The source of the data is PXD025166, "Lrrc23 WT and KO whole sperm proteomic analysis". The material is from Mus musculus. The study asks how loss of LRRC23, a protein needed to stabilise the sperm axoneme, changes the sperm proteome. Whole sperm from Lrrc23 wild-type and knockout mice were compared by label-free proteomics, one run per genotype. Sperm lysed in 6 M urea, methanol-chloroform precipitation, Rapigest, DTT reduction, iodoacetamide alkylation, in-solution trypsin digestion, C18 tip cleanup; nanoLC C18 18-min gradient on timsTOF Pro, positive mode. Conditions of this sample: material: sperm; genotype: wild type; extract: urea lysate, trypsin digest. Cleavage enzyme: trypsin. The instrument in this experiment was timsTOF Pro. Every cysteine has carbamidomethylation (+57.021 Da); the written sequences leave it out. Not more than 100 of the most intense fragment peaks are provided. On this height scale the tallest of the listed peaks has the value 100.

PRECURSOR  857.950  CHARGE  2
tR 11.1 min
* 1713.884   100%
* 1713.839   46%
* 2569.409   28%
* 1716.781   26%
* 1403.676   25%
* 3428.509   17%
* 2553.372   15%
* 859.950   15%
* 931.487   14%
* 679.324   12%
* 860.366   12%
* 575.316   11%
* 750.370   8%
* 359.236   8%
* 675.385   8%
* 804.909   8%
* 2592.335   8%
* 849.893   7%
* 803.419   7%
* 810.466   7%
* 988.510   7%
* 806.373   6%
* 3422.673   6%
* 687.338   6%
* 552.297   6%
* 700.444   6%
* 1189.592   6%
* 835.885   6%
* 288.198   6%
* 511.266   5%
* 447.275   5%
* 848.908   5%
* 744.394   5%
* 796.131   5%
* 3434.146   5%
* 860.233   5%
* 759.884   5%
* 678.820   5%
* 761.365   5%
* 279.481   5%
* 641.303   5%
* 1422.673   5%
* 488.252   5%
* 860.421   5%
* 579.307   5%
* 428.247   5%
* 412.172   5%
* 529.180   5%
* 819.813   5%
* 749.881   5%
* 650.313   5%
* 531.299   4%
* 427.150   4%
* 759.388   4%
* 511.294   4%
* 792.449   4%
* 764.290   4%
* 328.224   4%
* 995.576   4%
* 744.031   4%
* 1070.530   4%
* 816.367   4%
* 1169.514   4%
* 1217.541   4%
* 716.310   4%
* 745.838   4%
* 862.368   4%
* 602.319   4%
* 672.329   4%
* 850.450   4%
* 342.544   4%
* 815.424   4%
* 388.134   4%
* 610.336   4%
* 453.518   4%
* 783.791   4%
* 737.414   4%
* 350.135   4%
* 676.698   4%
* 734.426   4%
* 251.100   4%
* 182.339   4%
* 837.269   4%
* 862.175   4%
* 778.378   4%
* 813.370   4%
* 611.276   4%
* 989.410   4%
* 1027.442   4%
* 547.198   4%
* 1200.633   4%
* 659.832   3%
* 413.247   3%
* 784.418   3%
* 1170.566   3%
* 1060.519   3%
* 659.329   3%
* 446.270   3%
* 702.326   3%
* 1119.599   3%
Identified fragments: y2 288.198, y3 359.236, y4 446.270, y5 575.316, y7 803.419, y8 931.487, y9 1060.519, y12 1403.676, y12^2 702.326, b7 784.418, y10-18 1170.566, y11-17^2 650.313, y13-18^2 749.881, y13-17^2 750.370
Putative peptide: VVLSQQEQEVESALR
Est. probability: 0.90
Close rivals: none
PTMs: none | Formula: C72H123N21O27 | Bond coverage: 8 of 14 | Organism: Mus musculus | Precursor neutral mass: 1713.885 Da | Order taken from the database: V1-L3, S4-Q6, E9-V10, L14-R15